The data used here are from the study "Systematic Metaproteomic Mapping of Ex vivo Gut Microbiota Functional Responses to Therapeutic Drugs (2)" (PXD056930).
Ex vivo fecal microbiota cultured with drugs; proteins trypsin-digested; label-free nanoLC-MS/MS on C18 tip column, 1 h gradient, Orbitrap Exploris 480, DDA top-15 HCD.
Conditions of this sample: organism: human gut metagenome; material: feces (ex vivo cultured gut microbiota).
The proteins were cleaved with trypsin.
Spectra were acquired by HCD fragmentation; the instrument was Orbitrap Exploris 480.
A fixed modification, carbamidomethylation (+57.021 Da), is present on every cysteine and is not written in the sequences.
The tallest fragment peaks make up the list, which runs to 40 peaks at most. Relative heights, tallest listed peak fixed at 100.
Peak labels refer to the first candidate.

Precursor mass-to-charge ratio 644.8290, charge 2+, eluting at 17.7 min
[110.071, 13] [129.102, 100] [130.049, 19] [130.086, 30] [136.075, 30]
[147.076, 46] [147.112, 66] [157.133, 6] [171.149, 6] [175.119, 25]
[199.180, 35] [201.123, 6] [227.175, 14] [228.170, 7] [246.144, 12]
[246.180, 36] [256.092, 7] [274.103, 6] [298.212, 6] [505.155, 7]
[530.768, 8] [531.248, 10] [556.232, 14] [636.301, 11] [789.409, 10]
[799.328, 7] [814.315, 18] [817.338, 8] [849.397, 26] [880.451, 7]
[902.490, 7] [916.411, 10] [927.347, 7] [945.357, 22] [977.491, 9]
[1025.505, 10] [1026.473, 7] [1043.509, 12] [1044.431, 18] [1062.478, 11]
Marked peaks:
* 110.071 = imm. H
* 130.049 = y1-NH3
* 136.075 = imm. Y
* 147.076 = y1
* 199.180 = a2
* 227.175 = b2
* 246.144 = y2
* 880.451 = b8
* 1025.505 = b9-H2O
* 1043.509 = b9
* 1062.478 = y9
Rank 1: IIGDHTDKYVQ (likely, 65%); alternatively other (long shot, 35%)
Measured neutral mass: 1287.643 Da